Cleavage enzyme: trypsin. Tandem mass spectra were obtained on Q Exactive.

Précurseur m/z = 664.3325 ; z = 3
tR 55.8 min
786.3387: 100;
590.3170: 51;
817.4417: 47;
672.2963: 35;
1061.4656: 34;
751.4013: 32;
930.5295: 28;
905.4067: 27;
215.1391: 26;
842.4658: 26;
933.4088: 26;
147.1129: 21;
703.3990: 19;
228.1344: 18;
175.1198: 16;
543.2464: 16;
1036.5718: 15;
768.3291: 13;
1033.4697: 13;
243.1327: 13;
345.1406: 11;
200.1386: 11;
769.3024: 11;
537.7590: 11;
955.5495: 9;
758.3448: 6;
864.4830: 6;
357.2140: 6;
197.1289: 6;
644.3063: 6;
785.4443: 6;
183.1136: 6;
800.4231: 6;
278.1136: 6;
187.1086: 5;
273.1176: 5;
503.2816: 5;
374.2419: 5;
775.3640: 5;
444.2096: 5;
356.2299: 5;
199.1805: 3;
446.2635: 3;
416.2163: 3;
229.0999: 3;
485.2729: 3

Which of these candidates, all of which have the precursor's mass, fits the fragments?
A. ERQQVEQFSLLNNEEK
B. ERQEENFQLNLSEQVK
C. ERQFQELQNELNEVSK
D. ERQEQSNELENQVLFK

Pick B, ERQEENFQLNLSEQVK.

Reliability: secure, 99%
Peak identities: [(147.1129, "y1"), (374.2419, "y3"), (503.2816, "y4"), (590.3170, "y5"), (703.3990, "y6"), (817.4417, "y7"), (930.5295, "y8"), (543.2464, "b4"), (672.2963, "b5"), (786.3387, "b6"), (933.4088, "b7"), (1061.4656, "b8"), (356.2299, "y3-H2O"), (357.2140, "y3-NH3"), (485.2729, "y4-H2O"), (800.4231, "y7-NH3"), (768.3291, "b6-H2O"), (758.3448, "a6"), (905.4067, "a7"), (1033.4697, "a8"), (200.1386, "int. LN-CO"), (228.1344, "int. LN"), (345.1406, "int. SEQ"), (444.2096, "int. NLSE")]